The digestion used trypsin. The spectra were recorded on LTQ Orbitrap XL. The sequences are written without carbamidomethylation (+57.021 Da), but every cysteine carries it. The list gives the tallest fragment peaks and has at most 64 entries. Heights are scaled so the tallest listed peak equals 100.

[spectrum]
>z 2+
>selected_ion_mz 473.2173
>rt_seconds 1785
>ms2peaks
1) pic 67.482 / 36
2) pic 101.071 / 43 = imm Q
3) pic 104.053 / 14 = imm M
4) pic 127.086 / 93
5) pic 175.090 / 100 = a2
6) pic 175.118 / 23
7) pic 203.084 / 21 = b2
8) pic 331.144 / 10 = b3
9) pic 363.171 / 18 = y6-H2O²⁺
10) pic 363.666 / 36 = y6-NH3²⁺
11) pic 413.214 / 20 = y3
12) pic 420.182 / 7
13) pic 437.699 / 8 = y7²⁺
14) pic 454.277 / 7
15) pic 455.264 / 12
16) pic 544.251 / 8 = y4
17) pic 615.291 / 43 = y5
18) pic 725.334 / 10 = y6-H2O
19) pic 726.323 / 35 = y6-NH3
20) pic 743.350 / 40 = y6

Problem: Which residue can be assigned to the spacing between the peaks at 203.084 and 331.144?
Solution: A difference of 128.060 is observed; it matches glutamine (Q), residue mass 128.059.

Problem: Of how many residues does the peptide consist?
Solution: It contains 8 residues.

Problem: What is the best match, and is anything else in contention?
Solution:
1. AMQAMHEK - 0.99

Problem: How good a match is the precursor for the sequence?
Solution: The m/z should be 473.2177 in theory, so the error is -0.8 ppm.

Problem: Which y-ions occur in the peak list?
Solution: y3, y4, y5, y6 and y7.

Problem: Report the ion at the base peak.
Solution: The peak at m/z 175.090 comes from a2, that is, the first 2 residues (AM), charge 1+, minus CO.

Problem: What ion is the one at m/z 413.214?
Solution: For m/z 413.214, the assignment is y3: the last 3 residues (HEK), charge 1+.